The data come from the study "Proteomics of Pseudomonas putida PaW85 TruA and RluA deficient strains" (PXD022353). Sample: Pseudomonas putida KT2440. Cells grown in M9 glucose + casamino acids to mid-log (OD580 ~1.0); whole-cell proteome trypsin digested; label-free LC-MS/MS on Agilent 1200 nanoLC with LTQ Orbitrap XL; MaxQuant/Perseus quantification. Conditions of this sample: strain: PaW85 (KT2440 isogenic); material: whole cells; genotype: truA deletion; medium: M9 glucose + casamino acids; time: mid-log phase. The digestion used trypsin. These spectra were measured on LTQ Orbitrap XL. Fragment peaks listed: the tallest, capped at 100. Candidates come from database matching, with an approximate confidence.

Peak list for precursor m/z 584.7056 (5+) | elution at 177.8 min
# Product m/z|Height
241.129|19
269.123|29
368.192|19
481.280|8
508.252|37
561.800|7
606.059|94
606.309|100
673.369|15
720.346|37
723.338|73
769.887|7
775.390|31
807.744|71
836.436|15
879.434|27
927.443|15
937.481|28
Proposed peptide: GGTAVIPGLATKWEVSDDGKTYTFHLR
Conf.: high, 90%
Monoisotopic mass: 2918.4927 Da
Mass error: -0.4 ppm
Share of listed intensity explained: 45%
Bonds covered: 9 of 26
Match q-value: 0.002
Species: Pseudomonas putida
Precursor neutral mass: 2918.492 Da
Matched peaks: 807.744 = y21³⁺, 720.346 = y12²⁺, 775.390 = y20³⁺, 269.123 = b4-H2O, 937.481 = y7, 368.192 = b5-H2O, 673.369 = y5, 836.436 = y6, 927.443 = y15²⁺, 481.280 = b6-H2O, 561.800 = y9²⁺, 769.887 = y13²⁺